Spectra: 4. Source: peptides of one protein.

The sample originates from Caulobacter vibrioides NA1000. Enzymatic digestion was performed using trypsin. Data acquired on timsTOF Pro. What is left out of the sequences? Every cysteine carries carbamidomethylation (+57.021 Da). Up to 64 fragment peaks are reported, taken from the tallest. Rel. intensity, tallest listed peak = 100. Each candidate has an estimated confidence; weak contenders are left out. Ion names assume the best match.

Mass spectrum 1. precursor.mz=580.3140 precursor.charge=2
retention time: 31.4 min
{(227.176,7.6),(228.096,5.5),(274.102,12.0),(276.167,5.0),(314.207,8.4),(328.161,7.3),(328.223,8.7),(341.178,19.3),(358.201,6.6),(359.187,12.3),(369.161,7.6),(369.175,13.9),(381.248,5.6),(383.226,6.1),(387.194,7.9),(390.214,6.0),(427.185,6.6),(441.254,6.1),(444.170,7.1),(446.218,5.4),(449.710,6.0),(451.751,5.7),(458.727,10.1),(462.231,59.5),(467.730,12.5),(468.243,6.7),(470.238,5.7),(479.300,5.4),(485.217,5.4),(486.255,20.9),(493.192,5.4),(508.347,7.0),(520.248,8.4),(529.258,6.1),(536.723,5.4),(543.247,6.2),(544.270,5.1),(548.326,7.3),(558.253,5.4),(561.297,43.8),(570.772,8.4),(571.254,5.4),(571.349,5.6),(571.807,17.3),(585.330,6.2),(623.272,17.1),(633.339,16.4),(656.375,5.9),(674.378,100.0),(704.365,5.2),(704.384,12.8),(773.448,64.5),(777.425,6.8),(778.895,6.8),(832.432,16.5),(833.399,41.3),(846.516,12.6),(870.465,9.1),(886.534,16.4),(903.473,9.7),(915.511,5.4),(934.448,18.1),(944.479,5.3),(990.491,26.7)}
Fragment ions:
y2 +TR: 276.167
y4 +GE: 462.231
y5 +V: 561.297
y6 +L: 674.378
y7 +V: 773.448
y8 +L: 886.534
b3 +GDT: 274.102
b4 +L: 387.194
b5 +V: 486.255
y5-NH3: 544.270
y6-H2O: 656.375
b4-H2O: 369.175
b5-H2O: 468.243
p-NH3++: 571.807
TLV internal: 314.207
Match: GDTLVLVGETR
Confidence: 99%

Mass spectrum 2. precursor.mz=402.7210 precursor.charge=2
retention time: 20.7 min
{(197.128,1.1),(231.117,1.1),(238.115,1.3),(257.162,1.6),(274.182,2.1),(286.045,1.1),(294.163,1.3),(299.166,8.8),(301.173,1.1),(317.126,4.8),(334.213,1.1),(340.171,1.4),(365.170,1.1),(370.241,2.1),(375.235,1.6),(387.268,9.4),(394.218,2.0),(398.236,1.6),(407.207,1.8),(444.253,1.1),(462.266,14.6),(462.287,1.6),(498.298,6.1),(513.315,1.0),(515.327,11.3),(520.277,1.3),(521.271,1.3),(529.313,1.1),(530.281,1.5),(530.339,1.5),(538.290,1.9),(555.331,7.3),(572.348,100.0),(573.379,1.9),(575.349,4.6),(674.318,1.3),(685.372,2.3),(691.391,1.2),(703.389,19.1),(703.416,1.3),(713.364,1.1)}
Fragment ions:
y2 +VR: 274.182
y3 +I: 387.268
y4 +Q: 515.327
y5 +G: 572.348
y6 +M: 703.389
y2-NH3: 257.162
y3-NH3: 370.241
y4-NH3: 498.298
MGQ internal: 317.126
GQIV internal: 398.236
Match: TMGQIVR
Confidence: 99%

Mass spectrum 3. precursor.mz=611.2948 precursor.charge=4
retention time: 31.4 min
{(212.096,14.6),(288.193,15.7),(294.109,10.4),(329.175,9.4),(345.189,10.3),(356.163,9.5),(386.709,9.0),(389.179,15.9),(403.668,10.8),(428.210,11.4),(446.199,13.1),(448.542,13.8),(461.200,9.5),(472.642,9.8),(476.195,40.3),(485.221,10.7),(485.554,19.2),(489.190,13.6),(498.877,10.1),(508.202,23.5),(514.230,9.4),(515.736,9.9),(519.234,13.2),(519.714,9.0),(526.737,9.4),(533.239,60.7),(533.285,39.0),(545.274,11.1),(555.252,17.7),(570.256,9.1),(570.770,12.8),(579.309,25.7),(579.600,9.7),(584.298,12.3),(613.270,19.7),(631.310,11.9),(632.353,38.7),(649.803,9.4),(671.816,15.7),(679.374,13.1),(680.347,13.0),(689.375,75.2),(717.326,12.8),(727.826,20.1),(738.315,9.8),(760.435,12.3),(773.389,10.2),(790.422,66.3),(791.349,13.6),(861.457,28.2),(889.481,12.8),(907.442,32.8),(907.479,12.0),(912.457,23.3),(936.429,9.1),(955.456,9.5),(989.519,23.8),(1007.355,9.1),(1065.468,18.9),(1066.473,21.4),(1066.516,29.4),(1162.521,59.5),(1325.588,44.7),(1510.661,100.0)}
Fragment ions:
y5: 533.285
y6 +V: 632.353
y7 +G: 689.375
y7++: 345.189
y8 +T: 790.422
y9 +A: 861.457
y11 +GA: 989.519
b4: 476.195
b8: 936.429
b9 +E: 1065.468
b9++: 533.239
b10 +P: 1162.521
b11 +Y: 1325.588
b12+++ +Q: 485.221
b13 +G: 1510.661
b14++ +A: 791.349
y8-NH3: 773.389
y8-H2O++: 386.709
y14-H2O++: 680.347
b7-NH3++: 403.668
PYQ internal: 389.179
PYQG internal: 446.199
b9 isotope: 1066.473
Match: SHNHPSYIEPYQGAATGVGGIMR
Confidence: 99%

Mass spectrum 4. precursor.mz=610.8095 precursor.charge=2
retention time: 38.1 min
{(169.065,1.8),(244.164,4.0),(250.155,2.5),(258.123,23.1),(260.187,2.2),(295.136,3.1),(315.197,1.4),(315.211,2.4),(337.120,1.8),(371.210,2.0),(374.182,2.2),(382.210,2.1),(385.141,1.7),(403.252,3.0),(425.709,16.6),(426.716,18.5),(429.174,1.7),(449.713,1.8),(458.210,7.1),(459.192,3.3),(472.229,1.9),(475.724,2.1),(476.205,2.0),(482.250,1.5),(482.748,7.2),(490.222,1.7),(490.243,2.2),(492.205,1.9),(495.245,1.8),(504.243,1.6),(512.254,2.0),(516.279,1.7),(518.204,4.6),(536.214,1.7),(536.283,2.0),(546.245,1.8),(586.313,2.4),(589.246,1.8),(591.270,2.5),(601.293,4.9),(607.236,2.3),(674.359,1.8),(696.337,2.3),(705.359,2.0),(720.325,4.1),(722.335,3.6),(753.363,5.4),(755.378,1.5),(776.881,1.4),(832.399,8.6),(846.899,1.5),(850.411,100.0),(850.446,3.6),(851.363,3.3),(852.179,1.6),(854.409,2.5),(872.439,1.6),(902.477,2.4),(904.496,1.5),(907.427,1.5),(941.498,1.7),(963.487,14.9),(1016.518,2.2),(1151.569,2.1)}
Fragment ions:
y2 +PK: 244.164
y3 +A: 315.197
y6 +YMS: 696.337
y7 +G: 753.363
y8 +P: 850.411
y8++: 425.709
y9 +L: 963.487
y9++: 482.250
b2 +AW: 258.123
b3 +L: 371.210
y8-H2O: 832.399
PGYMS internal: 536.214
Match: AWLPGYMSAPK
Confidence: 99%

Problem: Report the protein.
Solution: Phosphoribosylformylglycinamidine synthase subunit PurL (purL, Q9A5F0).

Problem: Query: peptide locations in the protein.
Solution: SHNHPSYIEPYQGAATGVGGIMR (97-119), TMGQIVR (510-516), GDTLVLVGETR (575-585), AWLPGYMSAPK (728-738).

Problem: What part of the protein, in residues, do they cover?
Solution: Together they cover 52 out of 739 residues (7%).